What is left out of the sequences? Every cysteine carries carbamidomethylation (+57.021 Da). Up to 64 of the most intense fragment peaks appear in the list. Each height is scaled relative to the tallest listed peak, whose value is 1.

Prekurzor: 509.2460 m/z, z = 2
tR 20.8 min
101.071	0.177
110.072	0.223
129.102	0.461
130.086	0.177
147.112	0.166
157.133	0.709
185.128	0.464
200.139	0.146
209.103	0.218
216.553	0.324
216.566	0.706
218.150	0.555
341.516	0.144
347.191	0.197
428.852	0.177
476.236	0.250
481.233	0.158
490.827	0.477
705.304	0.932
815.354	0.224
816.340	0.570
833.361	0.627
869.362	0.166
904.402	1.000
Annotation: 147.112 y1+; 218.150 y2+; 347.191 y3+; 476.236 y4+; 705.304 y6+; 833.361 y7+; 904.402 y8+; 185.128 b2+; 129.102 y1-H2O+; 130.086 y1-NH3+; 200.139 y2-H2O+; 815.354 y7-H2O+; 816.340 y7-NH3+; 157.133 a2+; 101.071 imm(Q)
Match: IAQNDEEAK
Chance of being right: 99%
Mods: none; Theoretical neutral mass: 1016.4775 Da; Mass error: -0.0 ppm; Cleavages seen: 7 of 8; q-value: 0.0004; Precursor neutral mass: 1016.477 Da

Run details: Recorded for this sample: organism: microbial mat metagenome (Epsilon- and Gammaproteobacteria); material: filamentous microbial biofilm; setting: shallow-water marine gas vent, about 3 m depth; extract: total protein, Laemmli buffer and urea, in-gel trypsin digest; method: label-free nanoLC-MS/MS, C18, Q Exactive HF, data-dependent acquisition. The digest was prepared with trypsin.